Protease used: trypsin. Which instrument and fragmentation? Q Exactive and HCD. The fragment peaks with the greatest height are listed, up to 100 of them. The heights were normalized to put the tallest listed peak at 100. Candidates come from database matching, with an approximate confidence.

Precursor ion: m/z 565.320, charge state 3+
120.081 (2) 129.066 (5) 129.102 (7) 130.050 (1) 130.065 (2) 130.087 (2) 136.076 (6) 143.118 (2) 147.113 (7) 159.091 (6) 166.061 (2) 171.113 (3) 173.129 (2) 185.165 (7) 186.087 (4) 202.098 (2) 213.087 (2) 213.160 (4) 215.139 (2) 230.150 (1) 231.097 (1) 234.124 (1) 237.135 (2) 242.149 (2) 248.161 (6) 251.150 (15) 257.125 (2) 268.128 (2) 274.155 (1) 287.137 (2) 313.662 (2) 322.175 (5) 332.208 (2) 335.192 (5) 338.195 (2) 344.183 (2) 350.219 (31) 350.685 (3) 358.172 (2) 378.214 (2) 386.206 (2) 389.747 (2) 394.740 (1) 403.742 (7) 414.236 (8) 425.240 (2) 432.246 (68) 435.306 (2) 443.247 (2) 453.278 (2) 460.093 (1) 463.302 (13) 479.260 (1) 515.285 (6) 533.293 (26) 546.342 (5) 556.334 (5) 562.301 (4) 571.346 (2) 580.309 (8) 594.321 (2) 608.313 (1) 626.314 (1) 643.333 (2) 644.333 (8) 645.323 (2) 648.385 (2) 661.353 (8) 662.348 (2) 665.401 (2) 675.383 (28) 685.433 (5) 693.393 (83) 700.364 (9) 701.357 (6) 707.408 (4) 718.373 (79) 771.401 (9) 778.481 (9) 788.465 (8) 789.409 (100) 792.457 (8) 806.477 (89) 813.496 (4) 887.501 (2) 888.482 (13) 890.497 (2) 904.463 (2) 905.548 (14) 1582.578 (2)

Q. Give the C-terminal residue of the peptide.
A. K, that is, lysine.

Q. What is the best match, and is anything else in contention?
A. IHVITELVAGQTPSTK, 99%

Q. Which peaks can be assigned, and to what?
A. [(789.409, "y8"), (806.477, "b7"), (693.393, "b6"), (718.373, "y7"), (432.246, "y4"), (350.219, "b3"), (675.383, "b6-18"), (533.293, "y5"), (251.150, "b2"), (905.548, "b8"), (888.482, "y9"), (463.302, "b4"), (778.481, "a7"), (700.364, "y7-18"), (771.401, "y8-18"), (661.353, "y6"), (788.465, "b7-18"), (414.236, "y4-18"), (185.165, "int(VI-28)"), (403.742, "b7^2"), (147.113, "y1"), (129.102, "y1-18"), (248.161, "y2"), (515.285, "y5-18"), (335.192, "y3"), (322.175, "y6-18^2"), (546.342, "b5-18"), (129.066, "int(AG)"), (186.087, "int(GQ)"), (213.160, "int(VI)"), (171.113, "int(VA)"), (350.685, "y7-18^2"), (386.206, "y8-18^2"), (213.087, "int(TE-18)"), (358.172, "int(AGQT)"), (143.118, "int(VA-28)"), (237.135, "int(HV)"), (130.087, "y1-17"), (287.137, "int(GQT)"), (435.306, "a4"), (665.401, "a6"), (257.125, "int(AGQ)"), (453.278, "b8^2"), (344.183, "int(ITE)"), (338.195, "b6-18^2"), (443.247, "int(VITE)"), (215.139, "int(IT)"), (332.208, "b3-18"), (230.150, "y2-18"), (231.097, "int(TE)"), (394.740, "b7-18^2")]

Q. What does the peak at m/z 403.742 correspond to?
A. The peak at m/z 403.742 is b7^2: the first 7 residues (IHVITEL), charge 2+.

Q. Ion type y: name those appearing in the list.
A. y1, y2, y3, y4, y5, y6, y7, y8 and y9.

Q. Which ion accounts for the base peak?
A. m/z 789.409 is identified as y8, representing the last 8 residues (AGQTPSTK), charge 1+.